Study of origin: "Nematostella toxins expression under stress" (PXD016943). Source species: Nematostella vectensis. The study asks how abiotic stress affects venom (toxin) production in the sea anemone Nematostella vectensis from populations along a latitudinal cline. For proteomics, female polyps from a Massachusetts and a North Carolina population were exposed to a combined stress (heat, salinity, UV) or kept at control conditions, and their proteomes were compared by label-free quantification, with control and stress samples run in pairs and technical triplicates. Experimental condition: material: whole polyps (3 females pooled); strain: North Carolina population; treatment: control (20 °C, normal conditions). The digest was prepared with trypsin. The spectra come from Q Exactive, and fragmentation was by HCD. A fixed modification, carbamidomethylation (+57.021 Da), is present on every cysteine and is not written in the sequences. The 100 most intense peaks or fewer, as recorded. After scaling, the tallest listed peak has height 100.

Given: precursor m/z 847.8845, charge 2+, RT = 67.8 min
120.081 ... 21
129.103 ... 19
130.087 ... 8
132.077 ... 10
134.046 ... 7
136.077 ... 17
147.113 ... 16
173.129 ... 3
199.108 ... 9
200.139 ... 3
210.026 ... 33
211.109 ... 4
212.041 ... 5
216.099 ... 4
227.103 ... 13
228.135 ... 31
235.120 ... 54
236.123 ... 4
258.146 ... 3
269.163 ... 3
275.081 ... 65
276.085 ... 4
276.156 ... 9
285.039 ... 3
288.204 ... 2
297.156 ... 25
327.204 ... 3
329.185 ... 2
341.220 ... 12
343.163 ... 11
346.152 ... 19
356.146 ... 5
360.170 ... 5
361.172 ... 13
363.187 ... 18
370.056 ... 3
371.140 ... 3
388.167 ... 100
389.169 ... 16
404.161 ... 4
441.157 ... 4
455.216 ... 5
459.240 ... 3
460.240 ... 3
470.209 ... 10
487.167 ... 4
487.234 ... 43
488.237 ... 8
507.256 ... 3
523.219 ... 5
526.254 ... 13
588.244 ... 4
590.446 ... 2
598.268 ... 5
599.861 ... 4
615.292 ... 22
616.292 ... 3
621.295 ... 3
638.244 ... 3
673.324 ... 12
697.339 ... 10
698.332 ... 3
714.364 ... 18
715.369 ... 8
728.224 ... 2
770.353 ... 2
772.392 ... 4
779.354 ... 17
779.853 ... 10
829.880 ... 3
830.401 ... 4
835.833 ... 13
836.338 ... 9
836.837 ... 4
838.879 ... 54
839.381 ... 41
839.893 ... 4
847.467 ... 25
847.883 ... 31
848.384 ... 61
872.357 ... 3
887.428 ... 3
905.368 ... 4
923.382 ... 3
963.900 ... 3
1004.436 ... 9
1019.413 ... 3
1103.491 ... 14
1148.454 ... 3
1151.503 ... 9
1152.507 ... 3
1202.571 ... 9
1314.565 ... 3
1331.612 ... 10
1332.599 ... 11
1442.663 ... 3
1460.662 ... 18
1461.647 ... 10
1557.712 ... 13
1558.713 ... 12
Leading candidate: HPEEVTDDVFYSEK, confident
Elemental formula: C75H107N17O28; Error: +4.3 ppm; Matched intensity: 47%; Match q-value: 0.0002; Organism: Nematostella vectensis; Measured neutral mass: 1693.754 Da
Fragment assignments: 848.384 prec++ iso1, 235.120 b2+, 838.879 prec-H2O++, 839.381 prec-H2O++ iso1, 847.883 prec++, 120.081 F immonium, 346.152 b3-H2O+, 129.103 y1-H2O+, 1460.662 y12+, 363.187 y3+, 779.354 y13++, 136.077 Y immonium, 147.113 y1+, 1103.491 y9+, 526.254 y4+, 1557.712 y13+, 1558.713 y13+ iso1, 673.324 y5+, 1332.599 b11+, 1331.612 y11+, 779.853 y13++ iso1, 1202.571 y10+, 1004.436 b9-H2O+, 276.156 y2+, 1151.503 b10-H2O+, 130.087 y1-NH3+, 455.216 int(PEEV), 356.146 int(PEE), 772.392 y6+, 905.368 b8-H2O+, 236.123 b2+ iso1, 258.146 y2-H2O+, 923.382 b8+, 1152.507 b10-H2O+ iso1, 887.428 y7+, 1314.565 b11-H2O+, 1442.663 y12-H2O+, 770.353 y13-H2O++